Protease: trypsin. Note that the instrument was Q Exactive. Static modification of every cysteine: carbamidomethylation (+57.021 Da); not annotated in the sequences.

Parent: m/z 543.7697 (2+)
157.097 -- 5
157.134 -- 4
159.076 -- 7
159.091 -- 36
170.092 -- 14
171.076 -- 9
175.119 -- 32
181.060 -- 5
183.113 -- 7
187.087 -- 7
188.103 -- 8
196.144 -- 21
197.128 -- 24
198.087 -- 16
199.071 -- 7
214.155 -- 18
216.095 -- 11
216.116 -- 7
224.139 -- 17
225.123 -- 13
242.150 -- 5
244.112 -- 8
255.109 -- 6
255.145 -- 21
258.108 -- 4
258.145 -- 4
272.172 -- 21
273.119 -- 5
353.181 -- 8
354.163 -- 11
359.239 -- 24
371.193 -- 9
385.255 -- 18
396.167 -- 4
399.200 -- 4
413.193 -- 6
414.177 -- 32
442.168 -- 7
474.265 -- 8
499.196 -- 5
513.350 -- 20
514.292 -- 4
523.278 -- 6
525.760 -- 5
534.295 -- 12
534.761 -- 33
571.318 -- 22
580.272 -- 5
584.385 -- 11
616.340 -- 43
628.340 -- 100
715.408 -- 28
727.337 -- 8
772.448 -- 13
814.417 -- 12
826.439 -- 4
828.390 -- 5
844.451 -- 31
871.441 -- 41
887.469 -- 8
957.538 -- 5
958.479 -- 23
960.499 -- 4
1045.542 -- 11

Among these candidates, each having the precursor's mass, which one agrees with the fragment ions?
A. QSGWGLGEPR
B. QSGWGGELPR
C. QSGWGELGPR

The answer is B, QSGWGGELPR. Matched b and y ions stand at 9 for A, 11 for B and 9 for C.

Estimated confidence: 99%
Peak identities: imm W at 159.091, y1 at 175.119, a2 at 188.103, b2-18 at 198.087, b2-17 at 199.071, b2 at 216.095, b3-18 at 255.109, y2-17 at 255.145, y2 at 272.172, b3 at 273.119, y3 at 385.255, y7-17^2 at 399.200, b4-17 at 442.168, b5-17 at 499.196, y4 at 514.292, parent-18^2 at 534.761, y5 at 571.318, y6 at 628.340, y7 at 814.417, y8 at 871.441, y9 at 958.479
Likely co-fragmented peptide: QLEVAADALR/2 at m/z 543.30, with b2 at 242.150, y3 at 359.239, b3 at 371.193, y4 at 474.265, y6 at 616.340, y7 at 715.408, y8 at 844.451, y9 at 957.538